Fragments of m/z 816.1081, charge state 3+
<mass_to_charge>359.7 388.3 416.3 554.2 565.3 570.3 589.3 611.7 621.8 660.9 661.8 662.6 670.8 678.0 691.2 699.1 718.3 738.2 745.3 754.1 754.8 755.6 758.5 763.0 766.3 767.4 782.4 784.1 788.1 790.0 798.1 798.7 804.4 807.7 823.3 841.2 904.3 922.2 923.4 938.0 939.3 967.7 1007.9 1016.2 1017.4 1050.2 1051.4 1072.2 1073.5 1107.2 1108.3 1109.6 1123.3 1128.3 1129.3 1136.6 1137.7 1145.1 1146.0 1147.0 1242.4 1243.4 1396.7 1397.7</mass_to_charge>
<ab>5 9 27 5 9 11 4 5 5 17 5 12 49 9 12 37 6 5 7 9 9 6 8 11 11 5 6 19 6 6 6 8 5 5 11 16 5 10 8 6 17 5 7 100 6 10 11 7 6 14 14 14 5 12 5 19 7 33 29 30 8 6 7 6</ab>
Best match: [+229.1629]-GEPGPVGVQGPP[+15.9949]GPAGEEGK[+229.1629]R [highly likely]
Modified residues: a TMT 6/10/11-plex tag on the N-terminus, oxidation on P12 and a TMT 6/10/11-plex tag on K20
Molecular formula: C100[13C]8H174N28[15N]2O34
Intensity explained: 56%
Bonds covered: 13 of 20
From protein: Collagen alpha-1(I) chain (COL1A1, P02452)
Stretches of unproven order: G1-E2, P5-V6, G13-E17, G19-K20
Fragment matches: y4++ 359.7, a2+ 388.3, b2+ 416.3, b10++ 554.2, y9++ 565.3, b4+ 570.3, y3+ 589.3, y10++ 621.8, y11++ 670.8, y19+++ 678.0, y12++ 699.1, y4+ 718.3, y13++ or b15-H2O++ 763.0, b6+ 766.3, b6+ iso1 767.4, b7+ 823.3, y15++ 841.2, b8+ 922.2, b8+ iso1 923.4, y17++ 939.3, y18++ 967.7, y19++ 1016.2, b9+ 1050.2, b10+ 1107.2, b20++ 1136.6, y10+ 1242.4, y10+ iso1 1243.4, y12+ 1396.7, y12+ iso1 1397.7

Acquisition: Sampled organism(s): Homo sapiens. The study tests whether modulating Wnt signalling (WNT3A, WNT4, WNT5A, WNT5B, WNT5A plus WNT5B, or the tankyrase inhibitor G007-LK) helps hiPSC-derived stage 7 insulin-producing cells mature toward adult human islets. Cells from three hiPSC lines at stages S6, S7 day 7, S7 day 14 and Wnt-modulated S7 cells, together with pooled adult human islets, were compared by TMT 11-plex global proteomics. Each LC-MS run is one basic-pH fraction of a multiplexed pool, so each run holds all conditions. The sample: run type: fraction series; material: hiPSC-derived pancreatic endocrine cells and adult pancreatic islets (mixed in TMT pool); extract: basic pH reversed-phase peptide fraction. The peptides come from proteins digested with trypsin. The instrument in this experiment was Orbitrap Fusion; ions were fragmented by CID. Fragments were measured at unit resolution, so match them within 0.5 m/z.